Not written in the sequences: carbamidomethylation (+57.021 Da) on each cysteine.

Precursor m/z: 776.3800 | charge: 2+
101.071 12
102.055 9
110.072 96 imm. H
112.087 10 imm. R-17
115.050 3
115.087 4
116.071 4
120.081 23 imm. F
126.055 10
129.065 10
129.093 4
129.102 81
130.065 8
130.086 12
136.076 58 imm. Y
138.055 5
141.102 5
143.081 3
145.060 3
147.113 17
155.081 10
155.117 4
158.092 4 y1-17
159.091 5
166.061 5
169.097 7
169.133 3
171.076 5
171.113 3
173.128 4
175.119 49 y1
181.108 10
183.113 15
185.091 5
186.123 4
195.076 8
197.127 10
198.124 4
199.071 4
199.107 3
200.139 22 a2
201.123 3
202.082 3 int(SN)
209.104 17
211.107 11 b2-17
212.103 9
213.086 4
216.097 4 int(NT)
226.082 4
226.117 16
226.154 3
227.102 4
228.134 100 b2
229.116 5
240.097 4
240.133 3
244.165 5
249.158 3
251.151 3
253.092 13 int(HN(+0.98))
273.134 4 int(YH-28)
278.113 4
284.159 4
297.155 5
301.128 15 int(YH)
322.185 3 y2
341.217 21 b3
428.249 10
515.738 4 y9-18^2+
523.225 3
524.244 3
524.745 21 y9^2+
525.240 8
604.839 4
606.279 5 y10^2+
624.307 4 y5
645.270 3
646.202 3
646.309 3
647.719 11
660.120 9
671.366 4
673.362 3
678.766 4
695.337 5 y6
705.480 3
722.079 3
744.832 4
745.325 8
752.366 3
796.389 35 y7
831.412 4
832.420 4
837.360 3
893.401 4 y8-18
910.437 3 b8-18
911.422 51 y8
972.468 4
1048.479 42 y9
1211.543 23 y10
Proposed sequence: INIYHN(+0.98)TASNTFR, 0.99
Modified residues: deamidation on N6 | Calculated monoisotopic mass: 1550.7478 Da | Intensity explained: 56% | Cleavages seen: 9 of 12 | Measured neutral mass: 1550.745 Da | Order not shown by the fragments: I1-N2, S9-T11

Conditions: The sample was obtained from Homo sapiens. The sample: material: peripheral blood mononuclear cells; treatment: untreated control; extract: nuclear proteins; method: Q Exactive LC-MS/MS. The digestion used trypsin. These are HCD spectra.